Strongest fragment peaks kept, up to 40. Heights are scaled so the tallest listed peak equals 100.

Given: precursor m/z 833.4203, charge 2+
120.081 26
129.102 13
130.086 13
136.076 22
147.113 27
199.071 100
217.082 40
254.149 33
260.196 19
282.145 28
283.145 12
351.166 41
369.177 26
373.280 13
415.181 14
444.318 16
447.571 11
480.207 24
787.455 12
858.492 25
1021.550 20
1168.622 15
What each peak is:
147.113	y1
260.196	y2
373.280	y3
444.318	y4
787.455	y7
858.492	y8
1021.550	y9
1168.622	y10
282.145	b3
369.177	b4
129.102	y1-H2O
130.086	y1-NH3
351.166	b4-H2O
480.207	b5-H2O
254.149	a3
199.071	internal-SE-H2O
217.082	internal-SE
415.181	internal-ADDI
120.081	F immonium
136.076	Y immonium
Shortlist:
* (pyro)-QGISEFYADDIALLK 99%
Mods: cyclisation to pyroglutamate on the N-terminus | Monoisotopic mass: 1664.8298 Da | Error: -2.2 ppm | Explained intensity: 96% | Order not fixed by the main ion series: Q1-I3, D9-I11

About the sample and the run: Species sampled: Mus musculus. The sample: strain: CD1; material: plasma; extract: heparin-bound fraction; health: normal pancreas. The protein sample was treated with trypsin for digestion. Analysis was carried out on Q Exactive.